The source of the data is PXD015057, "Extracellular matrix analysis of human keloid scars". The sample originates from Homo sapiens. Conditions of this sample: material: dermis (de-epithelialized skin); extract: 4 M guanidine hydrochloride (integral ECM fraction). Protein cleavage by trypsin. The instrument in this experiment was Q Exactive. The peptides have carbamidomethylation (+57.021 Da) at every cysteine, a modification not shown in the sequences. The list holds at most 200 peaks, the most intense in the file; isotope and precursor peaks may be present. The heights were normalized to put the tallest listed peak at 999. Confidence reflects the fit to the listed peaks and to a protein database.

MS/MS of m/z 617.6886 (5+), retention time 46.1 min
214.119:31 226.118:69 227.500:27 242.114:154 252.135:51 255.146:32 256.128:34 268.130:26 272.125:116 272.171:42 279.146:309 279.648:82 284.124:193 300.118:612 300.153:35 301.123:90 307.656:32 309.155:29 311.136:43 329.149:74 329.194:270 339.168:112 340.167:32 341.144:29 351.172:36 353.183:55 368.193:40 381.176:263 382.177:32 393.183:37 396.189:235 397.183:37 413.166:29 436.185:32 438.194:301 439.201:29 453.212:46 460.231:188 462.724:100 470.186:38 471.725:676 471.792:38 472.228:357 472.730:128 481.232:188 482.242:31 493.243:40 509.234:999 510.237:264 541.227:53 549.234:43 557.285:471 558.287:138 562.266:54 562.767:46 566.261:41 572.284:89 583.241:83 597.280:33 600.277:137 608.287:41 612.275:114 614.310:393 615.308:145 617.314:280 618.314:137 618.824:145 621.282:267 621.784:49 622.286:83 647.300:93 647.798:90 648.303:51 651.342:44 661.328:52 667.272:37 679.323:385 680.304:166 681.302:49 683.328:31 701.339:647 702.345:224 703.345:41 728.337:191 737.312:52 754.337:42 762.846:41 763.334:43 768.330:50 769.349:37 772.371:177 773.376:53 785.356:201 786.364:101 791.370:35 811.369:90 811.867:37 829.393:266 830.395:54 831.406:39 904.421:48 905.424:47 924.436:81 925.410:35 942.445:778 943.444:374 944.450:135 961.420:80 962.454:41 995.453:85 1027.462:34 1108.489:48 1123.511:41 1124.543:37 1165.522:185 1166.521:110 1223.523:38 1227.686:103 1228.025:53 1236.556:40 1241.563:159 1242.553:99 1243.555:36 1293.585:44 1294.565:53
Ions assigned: PQ internal (226.118) | P(ox)GA internal (242.114) | GPP internal (252.135) | y2-NH3 (255.146) | P(ox)GP internal (268.130) | y2 (272.171) | y5++ (279.146) | y5++ iso1 (279.648) | PGE internal (284.124) | GEP(ox) internal (300.118) | GEP(ox) internal iso1 (301.123) | y6++ (307.656) | GPPG internal (309.155) | y3 (329.194) | PP(ox)GA internal (339.168) | y7++ (351.172) | P(ox)GPP(ox) internal (381.176) | P(ox)GPP(ox) internal iso1 (382.177) | P(ox)GPQ internal (396.189) | P(ox)GEP(ox) internal (413.166) | P(ox)GPP(ox)G internal (438.194) | P(ox)GPP(ox)G internal iso1 (439.201) | P(ox)GPQG internal (453.212) | y4 (460.231) | y10-H2O++ (462.724) | P(ox)GEP(ox)G internal (470.186) | y10++ (471.725) | y10++ iso1 (472.228) | y10++ iso2 (472.730) | P(ox)GPP(ox)GA internal (509.234) | P(ox)GPP(ox)GA internal iso1 (510.237) | P(ox)GEP(ox)GA internal (541.227) | y5 (557.285) | y5 iso1 (558.287) | y6-NH3 (597.280) | P(ox)GPQGF internal (600.277) | y13-H2O++ (612.275) | y6 (614.310) | y6 iso1 (615.308) | y13++ (621.282) | y13++ iso1 (621.784) | b8-H2O (661.328) | y7-H2O (683.328) | y7 (701.339) | y7 iso1 (702.345) | y7 iso2 (703.345) | y16-NH3++ (754.337) | y16++ (762.846) | y8 (772.371) | y8 iso1 (773.376) | y17++ (811.369) | y17++ iso1 (811.867) | y9 (829.393) | y9 iso1 (830.395) | y10-H2O (924.436) | y10-NH3 (925.410) | y10 (942.445) | y10 iso1 (943.444) | y10 iso2 (944.450) | y13 (1241.563)
Peptide call: GLP(ox)GPP(ox)GAP(ox)GPQGFQGPPGEP(ox)GEP(ox)GASGPMGPR
Confidence: 0.30
Could also be: something unlisted [0.70]